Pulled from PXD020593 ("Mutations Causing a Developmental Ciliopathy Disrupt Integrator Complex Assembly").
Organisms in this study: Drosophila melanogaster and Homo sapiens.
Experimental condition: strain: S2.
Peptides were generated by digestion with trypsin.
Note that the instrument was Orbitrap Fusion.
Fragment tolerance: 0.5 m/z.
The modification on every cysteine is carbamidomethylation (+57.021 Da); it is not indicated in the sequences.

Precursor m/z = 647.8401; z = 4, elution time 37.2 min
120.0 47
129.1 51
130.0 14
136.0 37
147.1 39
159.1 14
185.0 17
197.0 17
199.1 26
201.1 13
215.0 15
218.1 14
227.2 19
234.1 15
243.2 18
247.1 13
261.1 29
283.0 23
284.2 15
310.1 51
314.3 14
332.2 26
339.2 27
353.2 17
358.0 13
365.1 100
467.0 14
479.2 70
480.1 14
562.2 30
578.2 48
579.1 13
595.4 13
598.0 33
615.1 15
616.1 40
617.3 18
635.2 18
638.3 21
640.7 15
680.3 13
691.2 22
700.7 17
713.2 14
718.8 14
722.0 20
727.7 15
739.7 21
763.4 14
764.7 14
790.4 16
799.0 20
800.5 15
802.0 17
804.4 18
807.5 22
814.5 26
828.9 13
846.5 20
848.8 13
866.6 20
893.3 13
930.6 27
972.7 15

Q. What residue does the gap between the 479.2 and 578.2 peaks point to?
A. The observed gap, 99.0, agrees with the residue mass of valine (V), 99.1.

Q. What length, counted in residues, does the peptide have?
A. 22 residues in total.

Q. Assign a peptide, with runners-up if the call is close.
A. ELQNMLQEDELRDAVLLVFANK (very high, 99%)

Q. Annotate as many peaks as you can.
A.
  120.0 immonium F
  129.1 y1-H2O
  147.1 y1
  215.0 a2
  261.1 y2
  332.2 y3
  353.2 b3-H2O
  365.1 b6 2+
  479.2 y4
  480.1 y4 iso1
  578.2 y5
  579.1 y5 iso1
  616.1 b5
  617.3 b5 iso1
  680.3 y12 2+
  691.2 y6
  802.0 y14 2+
  804.4 y7
  866.6 y15 2+
  930.6 y16 2+

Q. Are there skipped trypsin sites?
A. 1 skipped, after R12.